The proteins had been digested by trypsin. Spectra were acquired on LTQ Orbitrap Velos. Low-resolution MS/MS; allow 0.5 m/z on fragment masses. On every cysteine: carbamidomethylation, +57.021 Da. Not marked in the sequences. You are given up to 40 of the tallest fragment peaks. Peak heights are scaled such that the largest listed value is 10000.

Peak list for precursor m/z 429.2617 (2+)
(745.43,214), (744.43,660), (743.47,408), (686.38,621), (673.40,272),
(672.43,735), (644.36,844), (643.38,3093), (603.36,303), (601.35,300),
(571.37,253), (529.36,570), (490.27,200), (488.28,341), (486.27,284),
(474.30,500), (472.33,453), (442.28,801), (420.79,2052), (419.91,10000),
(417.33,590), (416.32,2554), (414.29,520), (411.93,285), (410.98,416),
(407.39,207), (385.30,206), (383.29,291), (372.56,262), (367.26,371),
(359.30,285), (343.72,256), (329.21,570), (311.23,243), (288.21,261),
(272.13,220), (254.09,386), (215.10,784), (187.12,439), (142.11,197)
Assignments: y2 = 288.21 | y3 = 359.30 | y4 = 416.32 | y5 = 529.36 | y6 = 643.38 | y7 = 744.43 | b2 = 215.10 | b3 = 329.21 | b4 = 442.28 | b3-H2O = 311.23 | a2 = 187.12 | a4 = 414.29 | precursor-H2O 2+ = 419.91 | y4 isotope = 417.33 | y6 isotope = 644.36 | y7 isotope = 745.43
Candidate peptides:
* ITNLGALR (prob. 0.99)
Chemical formula: C37H68N12O11
Error: -4.9 ppm
Explained intensity: 70%
Cleavages seen: 6 of 7
Precursor neutral mass: 856.509 Da
Order taken from the database: L7-R8